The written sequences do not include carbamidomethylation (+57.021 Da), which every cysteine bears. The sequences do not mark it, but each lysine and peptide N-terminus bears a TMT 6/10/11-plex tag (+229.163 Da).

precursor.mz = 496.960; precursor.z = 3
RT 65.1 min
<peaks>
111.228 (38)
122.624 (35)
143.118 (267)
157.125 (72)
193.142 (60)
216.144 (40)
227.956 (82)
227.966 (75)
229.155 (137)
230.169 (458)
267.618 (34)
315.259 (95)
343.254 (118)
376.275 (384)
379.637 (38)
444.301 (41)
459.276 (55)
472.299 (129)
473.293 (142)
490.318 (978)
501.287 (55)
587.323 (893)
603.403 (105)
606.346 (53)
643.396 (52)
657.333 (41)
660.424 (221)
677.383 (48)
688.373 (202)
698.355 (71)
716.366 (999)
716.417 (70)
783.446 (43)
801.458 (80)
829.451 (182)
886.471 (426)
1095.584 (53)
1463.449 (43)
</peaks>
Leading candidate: LEDELGINK
Posterior probability: 0.99
Molecular formula: C60[13C]8H115N13[15N]2O21
Calculated monoisotopic mass: 1487.8601 Da
Bonds covered: 8 of 8
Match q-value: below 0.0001
Measured neutral mass: 1487.858 Da
Stretches of unproven order: none
Fragment ions: tag ion (230.17), a1 (315.26), b1 (343.25), y1 (376.28), a2 (444.30), b2 (472.30), y2-NH3 (473.29), y2 (490.32), b3 (587.32), y3 (603.40), y4-NH3 (643.40), y4 (660.42), a4 (688.37), b4-H2O (698.36), b4 (716.37), a5 (801.46), b5 (829.45), b6 (886.47), b8-H2O (1095.58)

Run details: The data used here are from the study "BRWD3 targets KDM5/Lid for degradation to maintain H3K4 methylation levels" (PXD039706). The sample material stems from Drosophila melanogaster. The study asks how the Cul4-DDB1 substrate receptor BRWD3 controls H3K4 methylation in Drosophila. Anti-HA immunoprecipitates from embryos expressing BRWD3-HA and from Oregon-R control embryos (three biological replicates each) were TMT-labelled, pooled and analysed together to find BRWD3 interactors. Recorded for this sample: material: embryos; time: 18-24 h after egg laying; extract: anti-HA immunoprecipitation; mixed conditions: BRWD3-HA IP and Oregon-R control IP, 3 replicates each. Cleavage enzyme: trypsin. MS2 spectra: HCD, acquired on Orbitrap Fusion.